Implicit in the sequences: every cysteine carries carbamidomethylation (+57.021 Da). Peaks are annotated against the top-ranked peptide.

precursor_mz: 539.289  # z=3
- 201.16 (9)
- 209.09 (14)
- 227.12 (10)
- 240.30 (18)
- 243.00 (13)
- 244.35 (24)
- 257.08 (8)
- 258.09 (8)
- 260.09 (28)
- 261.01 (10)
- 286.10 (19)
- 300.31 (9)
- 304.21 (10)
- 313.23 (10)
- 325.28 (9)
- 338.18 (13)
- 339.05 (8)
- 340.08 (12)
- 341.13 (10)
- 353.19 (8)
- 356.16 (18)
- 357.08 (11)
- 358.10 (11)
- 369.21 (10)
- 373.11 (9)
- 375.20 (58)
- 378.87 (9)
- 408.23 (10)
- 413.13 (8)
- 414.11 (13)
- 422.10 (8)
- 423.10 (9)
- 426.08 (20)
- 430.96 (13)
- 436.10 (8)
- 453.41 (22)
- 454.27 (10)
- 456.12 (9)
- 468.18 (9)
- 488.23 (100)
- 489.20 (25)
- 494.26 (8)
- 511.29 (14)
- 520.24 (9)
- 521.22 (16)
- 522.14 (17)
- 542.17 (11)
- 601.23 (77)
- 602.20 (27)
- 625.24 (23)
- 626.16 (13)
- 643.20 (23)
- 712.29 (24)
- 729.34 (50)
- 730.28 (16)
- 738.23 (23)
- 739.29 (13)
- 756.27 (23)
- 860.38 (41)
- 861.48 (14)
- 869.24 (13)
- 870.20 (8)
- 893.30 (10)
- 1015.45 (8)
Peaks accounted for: y4 at 488.23, y5 at 601.23, y3 at 375.20, y6 at 729.34, y7 at 860.38, y5 M+1 at 602.20, y4 M+1 at 489.20, y6-NH3 or b13-H2O 2+ at 712.29, b7 at 756.27, b6 at 643.20, b6-H2O at 625.24, b3 at 286.10, y6 M+1 at 730.28, y7 M+1 at 861.48, y7 2+ at 430.96, b4 at 414.11, b5 at 542.17, y2 at 304.21, b7 2+ at 378.87, a3 at 258.09, b9 at 1015.45
Proposed peptide: DGLQQTIMQILAER - 0.99
Modified residues: none | Bonds covered: 10 of 13 | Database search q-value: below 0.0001 | Protein match: Putative prophage capsid protein XkdG (xkdG, P54327) | Residues: 114-127 | Species: Bacillus subtilis | Measured neutral mass: 1614.845 Da

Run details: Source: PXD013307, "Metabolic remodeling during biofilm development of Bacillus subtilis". This one is from Bacillus subtilis subsp. subtilis NCIB 3610 = ATCC 6051 = DSM 10. Sample details: strain: NCIB 3610; material: pellicle biofilm cells; time: 32 h. Proteolysis: trypsin. Method used for fragmentation: HCD. Fragments were measured at unit resolution, so match them within 0.5 m/z.